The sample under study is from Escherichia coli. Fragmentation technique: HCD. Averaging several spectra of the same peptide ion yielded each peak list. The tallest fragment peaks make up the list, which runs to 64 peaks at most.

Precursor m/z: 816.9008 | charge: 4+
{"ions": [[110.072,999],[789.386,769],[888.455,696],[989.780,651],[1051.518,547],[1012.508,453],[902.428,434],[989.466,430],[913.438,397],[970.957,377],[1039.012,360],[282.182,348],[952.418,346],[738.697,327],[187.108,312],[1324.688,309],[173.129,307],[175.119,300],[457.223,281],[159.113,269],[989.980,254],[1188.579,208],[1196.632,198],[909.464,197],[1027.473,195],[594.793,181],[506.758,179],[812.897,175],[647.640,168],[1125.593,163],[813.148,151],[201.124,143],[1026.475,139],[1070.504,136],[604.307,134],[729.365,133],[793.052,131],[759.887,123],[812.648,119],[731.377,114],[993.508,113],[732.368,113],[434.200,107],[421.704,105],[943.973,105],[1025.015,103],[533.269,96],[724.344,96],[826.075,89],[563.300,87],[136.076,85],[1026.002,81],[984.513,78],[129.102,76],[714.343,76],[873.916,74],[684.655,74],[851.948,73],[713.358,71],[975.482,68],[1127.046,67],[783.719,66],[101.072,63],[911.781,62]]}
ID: AADREAVEAVLAQHGLADC[Carbamidomethyl]VHYVGQAVSGDR (very high, 99%)
PTMs: carbamidomethylation on C19
Elemental formula: C137H218N44O47S
Explained intensity: 74%
Order taken from the database: A1-V7, L16-A17, C19-V20, S28-D30
Ion assignments: 175.119 y(1); 434.200 y(4); 533.269 y(5); 604.307 y(6); 732.368 y(7); 789.386 y(8); 888.455 y(9); 1051.518 y(10); 1188.579 y(11); 594.793 y(11)^2; 724.344 y(13)^2; 873.916 y(16)^2; 902.428 y(17)^2; 970.957 y(18)^2; 647.640 y(18)^3; 1070.504 y(20)^2; 1127.046 y(21)^2; 713.358 b(7); 421.704 b(8)^2; 913.438 b(9); 457.223 b(9)^2; 1012.508 b(10); 506.758 b(10)^2; 1125.593 b(11); 563.300 b(11)^2; 1196.632 b(12); 1324.688 b(13); 731.377 b(14)^2; 759.887 b(15)^2; 851.948 b(17)^2; 909.464 b(18)^2; 1039.012 b(20)^2; 738.697 b(21)^3; 793.052 b(22)^3; 826.075 b(23)^3; 1026.475 y(19)-17^2; 984.513 a(10); 812.648 precursor-17^4; 159.113 int(VS-28); 187.108 int(VS); 101.072 imm. Q; 110.072 imm. H; 136.076 imm. Y; 812.897 precursor-17^4 13C; 813.148 precursor-17^4 13C2